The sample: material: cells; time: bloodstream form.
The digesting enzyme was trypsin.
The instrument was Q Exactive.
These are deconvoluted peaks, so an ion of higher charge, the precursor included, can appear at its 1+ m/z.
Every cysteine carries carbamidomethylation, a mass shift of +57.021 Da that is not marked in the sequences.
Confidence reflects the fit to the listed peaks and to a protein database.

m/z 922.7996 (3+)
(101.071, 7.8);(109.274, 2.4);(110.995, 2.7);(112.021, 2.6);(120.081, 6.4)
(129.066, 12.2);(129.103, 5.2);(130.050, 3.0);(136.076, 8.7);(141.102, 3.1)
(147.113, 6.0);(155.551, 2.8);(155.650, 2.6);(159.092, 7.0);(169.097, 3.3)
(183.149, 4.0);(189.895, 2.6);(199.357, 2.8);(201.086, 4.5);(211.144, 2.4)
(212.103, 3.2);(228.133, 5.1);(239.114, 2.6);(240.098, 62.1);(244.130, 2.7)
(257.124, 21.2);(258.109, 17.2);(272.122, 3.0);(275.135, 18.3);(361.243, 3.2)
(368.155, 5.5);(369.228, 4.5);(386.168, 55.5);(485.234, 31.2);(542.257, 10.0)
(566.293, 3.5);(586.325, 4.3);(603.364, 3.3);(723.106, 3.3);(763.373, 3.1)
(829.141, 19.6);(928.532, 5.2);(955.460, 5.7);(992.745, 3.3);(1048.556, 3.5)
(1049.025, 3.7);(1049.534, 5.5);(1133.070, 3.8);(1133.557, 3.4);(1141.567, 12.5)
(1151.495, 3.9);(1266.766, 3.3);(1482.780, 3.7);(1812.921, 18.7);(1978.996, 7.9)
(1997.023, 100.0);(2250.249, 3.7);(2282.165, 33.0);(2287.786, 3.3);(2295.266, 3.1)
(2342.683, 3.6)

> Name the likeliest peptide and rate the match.
[Acetyl]-SQQVGEVPSPYAHSTLDEPVLETIK (0.99)

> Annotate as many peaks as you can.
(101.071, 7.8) Q immonium;(109.274, 2.4) ?;(110.995, 2.7) ?;(112.021, 2.6) ?;(120.081, 6.4) ?
(129.066, 12.2) ?;(129.103, 5.2) y1-H2O;(130.050, 3.0) b1;(136.076, 8.7) Y immonium;(141.102, 3.1) ?
(147.113, 6.0) y1;(155.551, 2.8) ?;(155.650, 2.6) ?;(159.092, 7.0) ?;(169.097, 3.3) ?
(183.149, 4.0) ?;(189.895, 2.6) ?;(199.357, 2.8) ?;(201.086, 4.5) ?;(211.144, 2.4) ?
(212.103, 3.2) ?;(228.133, 5.1) int QV;(239.114, 2.6) ?;(240.098, 62.1) b2-H2O;(244.130, 2.7) ?
(257.124, 21.2) int QQ;(258.109, 17.2) b2;(272.122, 3.0) ?;(275.135, 18.3) ?;(361.243, 3.2) y3
(368.155, 5.5) b3-H2O;(369.228, 4.5) ?;(386.168, 55.5) b3;(485.234, 31.2) b4;(542.257, 10.0) b5
(566.293, 3.5) ?;(586.325, 4.3) ?;(603.364, 3.3) y5;(723.106, 3.3) ?;(763.373, 3.1) ?
(829.141, 19.6) ?;(928.532, 5.2) y8;(955.460, 5.7) ?;(992.745, 3.3) ?;(1048.556, 3.5) y19++
(1049.025, 3.7) ?;(1049.534, 5.5) ?;(1133.070, 3.8) y21-NH3++;(1133.557, 3.4) ?;(1141.567, 12.5) y21++
(1151.495, 3.9) ?;(1266.766, 3.3) ?;(1482.780, 3.7) ?;(1812.921, 18.7) y16;(1978.996, 7.9) y18-H2O
(1997.023, 100.0) y18;(2250.249, 3.7) ?;(2282.165, 33.0) y21;(2287.786, 3.3) ?;(2295.266, 3.1) ?
(2342.683, 3.6) ?

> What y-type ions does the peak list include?
y1, y3, y5, y8, y16, y18, y19 and y21.

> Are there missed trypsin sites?
No, none.